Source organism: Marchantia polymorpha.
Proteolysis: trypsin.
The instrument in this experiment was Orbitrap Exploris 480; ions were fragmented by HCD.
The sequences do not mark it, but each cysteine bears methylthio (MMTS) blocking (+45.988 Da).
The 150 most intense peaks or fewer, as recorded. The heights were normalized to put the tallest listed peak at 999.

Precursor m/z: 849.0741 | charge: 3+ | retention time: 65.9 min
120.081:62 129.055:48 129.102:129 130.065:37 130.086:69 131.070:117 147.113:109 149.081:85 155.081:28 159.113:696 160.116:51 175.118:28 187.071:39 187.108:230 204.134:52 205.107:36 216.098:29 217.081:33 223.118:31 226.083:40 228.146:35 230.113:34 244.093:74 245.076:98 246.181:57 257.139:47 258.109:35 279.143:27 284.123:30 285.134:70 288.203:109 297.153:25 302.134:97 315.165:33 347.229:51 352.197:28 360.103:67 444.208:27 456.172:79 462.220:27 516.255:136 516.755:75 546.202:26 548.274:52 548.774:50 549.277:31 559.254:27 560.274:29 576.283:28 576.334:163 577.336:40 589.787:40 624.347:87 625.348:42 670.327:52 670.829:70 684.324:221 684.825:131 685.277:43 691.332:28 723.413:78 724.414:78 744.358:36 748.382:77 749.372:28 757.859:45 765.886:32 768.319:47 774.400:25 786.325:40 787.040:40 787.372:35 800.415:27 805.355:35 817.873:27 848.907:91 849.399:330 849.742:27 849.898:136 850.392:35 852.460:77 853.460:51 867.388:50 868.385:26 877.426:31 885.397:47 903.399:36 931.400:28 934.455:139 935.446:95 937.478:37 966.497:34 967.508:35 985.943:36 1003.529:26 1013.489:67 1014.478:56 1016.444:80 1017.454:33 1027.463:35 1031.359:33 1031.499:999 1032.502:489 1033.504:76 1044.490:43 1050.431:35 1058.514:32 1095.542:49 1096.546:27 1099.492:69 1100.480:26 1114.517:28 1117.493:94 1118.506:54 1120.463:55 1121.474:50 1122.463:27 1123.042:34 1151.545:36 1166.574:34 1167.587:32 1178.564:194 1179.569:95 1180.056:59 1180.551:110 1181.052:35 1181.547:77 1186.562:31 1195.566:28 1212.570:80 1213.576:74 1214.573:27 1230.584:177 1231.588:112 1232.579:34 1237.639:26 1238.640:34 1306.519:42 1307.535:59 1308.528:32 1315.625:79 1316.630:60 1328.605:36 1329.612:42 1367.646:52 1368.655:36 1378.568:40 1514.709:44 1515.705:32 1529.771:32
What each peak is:
ion	m/z
y1 +K	147.113
y2 +V	246.181
y3 +T	347.229
y5 +TQ	576.334
y7 +GD	748.382
y8 +E	877.426
y9 +G	934.455
y10 +P	1031.499
y10++	516.255
y11 +F	1178.564
y11++	589.787
y12 +H	1315.625
y14 +TI	1529.771
y21++	1180.056
y21+++	787.040
b2 +SV	187.108
b3 +D	302.134
b5 +ED	546.202
b9	1016.444
b10 +T	1117.493
b10++	559.254
b11 +I	1230.584
b12 +H	1367.646
b12++	684.324
b13 +F	1514.709
b13++	757.859
y1-H2O	129.102
y1-NH3	130.086
y10-H2O	1013.489
y10-NH3	1014.478
b3-H2O	284.123
b10-H2O	1099.492
b10-NH3	1100.480
b11-H2O	1212.570
a2	159.113
int. PG	155.081
int. GE	187.071
int. EN-CO	216.098
int. DT	217.081
int. EN-H2O	226.083
int. TQ	230.113
int. EN	244.093
int. DE	245.076
int. HF-CO	257.139
int. HF	285.134
int. TIH	352.197
int. DED	360.103
int. PGEGD	456.172
immonium F	120.081
a2 iso1	160.116
y10++ iso1	516.755
y5 iso1	577.336
b12++ iso1	684.825
y21+++ iso1	787.372
b9 iso1	1017.454
y10 iso1	1032.502
y10 iso2	1033.504
b10 iso1	1118.506
y11 iso1	1179.569
y21++ iso1	1180.551
y21++ iso2	1181.052
y21++ iso3	1181.547
b11-H2O iso1	1213.576
b11-H2O iso2	1214.573
b11 iso1	1231.588
y12 iso1	1316.630
b12 iso1	1368.655
b13 iso1	1515.705
Sequence: SVDEDENKVTIHFPGEGDTQTVK [99%]
PTMs: none; Precursor mass error: +1.0 ppm; Intensity explained: 64%; Order taken from the database: S1-V2, E4-D5, E6-V9, G17-D18, T19-Q20